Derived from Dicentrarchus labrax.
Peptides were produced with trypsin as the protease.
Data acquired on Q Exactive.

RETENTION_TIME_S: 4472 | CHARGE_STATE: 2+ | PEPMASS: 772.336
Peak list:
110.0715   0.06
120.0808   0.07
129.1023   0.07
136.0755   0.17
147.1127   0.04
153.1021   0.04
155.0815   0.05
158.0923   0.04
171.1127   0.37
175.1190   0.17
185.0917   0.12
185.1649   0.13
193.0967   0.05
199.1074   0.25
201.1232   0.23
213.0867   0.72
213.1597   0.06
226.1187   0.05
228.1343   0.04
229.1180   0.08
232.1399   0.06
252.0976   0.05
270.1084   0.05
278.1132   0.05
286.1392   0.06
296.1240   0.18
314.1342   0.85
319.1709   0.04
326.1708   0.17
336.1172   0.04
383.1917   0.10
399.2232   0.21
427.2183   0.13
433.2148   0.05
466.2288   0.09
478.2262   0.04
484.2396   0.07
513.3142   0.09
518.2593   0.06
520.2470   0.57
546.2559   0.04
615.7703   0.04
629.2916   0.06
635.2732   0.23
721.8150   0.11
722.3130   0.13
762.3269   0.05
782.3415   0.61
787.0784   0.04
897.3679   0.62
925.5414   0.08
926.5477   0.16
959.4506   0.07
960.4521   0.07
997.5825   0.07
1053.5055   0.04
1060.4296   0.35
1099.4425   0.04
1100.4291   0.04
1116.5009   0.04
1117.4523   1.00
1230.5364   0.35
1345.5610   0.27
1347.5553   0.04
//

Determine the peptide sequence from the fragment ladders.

Since the precursor at m/z 772.336 has charge 2+, its neutral mass is 1542.657 Da.

y ladder from the C-terminus, baseline water + proton = 19.018:
y1 175.1190: +156.1012 = R
y2 232.1399: +57.0209 = G
y3 319.1709: +87.0310 = S
y4 433.2148: +114.0439 = N
y5 520.2470: +87.0322 = S
y6 635.2732: +115.0262 = D
y7 782.3415: +147.0683 = F
y8 897.3679: +115.0264 = D
y9 1060.4296: +163.0617 = Y
y10 1117.4523: +57.0227 = G
y11 1230.5364: +113.0841 = L/I
y12 1345.5610: +115.0246 = D
What remains between the final y ion and the whole peptide (MH+)? 198.10 = possibly P + T (order not shown)

Start at 1.007 (a proton) and follow the b series from the N-terminus:
b2 199.1074: +198.1001 = possibly P + T (order not shown)
b3 314.1342: +115.0268 = D
b4 427.2183: +113.0841 = L/I
b5 484.2396: +57.0213 = G
b7 762.3269: +278.0873 = possibly D + Y, or M + M(+15.99) (order not shown)

So far the sequence reads {198.1001}DLGYDFDSNSGR, with masses in place of the unread parts. Each L may be isoleucine.

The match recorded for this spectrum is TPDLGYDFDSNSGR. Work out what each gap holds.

TP weighs 198.100, for the gap of 198.1001.
Whole peptide: calculated 1542.659 Da, measured 1542.657.

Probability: 99%
Ions assigned:
| m/z | ion |
|---|---|
| 175.1190 | y1 |
| 232.1399 | y2 |
| 319.1709 | y3 |
| 433.2148 | y4 |
| 520.2470 | y5 |
| 635.2732 | y6 |
| 782.3415 | y7 |
| 897.3679 | y8 |
| 1060.4296 | y9 |
| 1117.4523 | y10 |
| 1230.5364 | y11 |
| 615.7703 | y11++ |
| 1345.5610 | y12 |
| 721.8150 | y13++ |
| 199.1074 | b2 |
| 314.1342 | b3 |
| 427.2183 | b4 |
| 484.2396 | b5 |
| 762.3269 | b7 |
| 158.0923 | y1-NH3 |
| 1099.4425 | y10-H2O |
| 1100.4291 | y10-NH3 |
| 296.1240 | b3-H2O |
| 466.2288 | b5-H2O |
| 629.2916 | b6-H2O |
| 171.1127 | a2 |
| 286.1392 | a3 |
| 399.2232 | a4 |
| 185.0917 | int(PD-CO) |
| 201.1232 | int(DL-CO) |
| 213.0867 | int(PD) |
| 229.1180 | int(DL) |
| 326.1708 | int(PDL) |
| 336.1172 | int(GYD) |
| 383.1917 | int(PDLG) |
| 546.2559 | int(PDLGY) |
| 120.0808 | Imm-F |
| 136.0755 | Imm-Y |
| 722.3130 | y13++ isotope |